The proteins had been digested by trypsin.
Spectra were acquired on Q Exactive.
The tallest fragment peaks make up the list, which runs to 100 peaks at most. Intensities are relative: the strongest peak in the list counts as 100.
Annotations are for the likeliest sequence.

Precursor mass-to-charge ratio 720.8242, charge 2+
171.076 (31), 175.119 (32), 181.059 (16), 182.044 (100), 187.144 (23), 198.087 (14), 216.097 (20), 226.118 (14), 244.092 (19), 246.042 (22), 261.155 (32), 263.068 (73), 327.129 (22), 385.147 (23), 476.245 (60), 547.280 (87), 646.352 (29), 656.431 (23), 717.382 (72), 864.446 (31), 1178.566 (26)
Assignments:
198.087 → internal SQ-H2O
216.097 → internal SQ
244.092 → internal QD
261.155 → y(2)
263.068 → b(2)
327.129 → b(3)-CH4SO
476.245 → y(4)
547.280 → y(5)
646.352 → y(6)
717.382 → y(7)
864.446 → y(8)
1178.566 → y(11)
Ranking: {"DM(+15.99)QDAFAVASQNK": 0.99}
Formula: C59H93N17O23S; Theoretical neutral mass: 1439.6351 Da; Mass error: -0.9 ppm; Explained intensity: 63%; Cleavages seen: 7 of 12; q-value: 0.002; Neutral mass: 1439.634 Da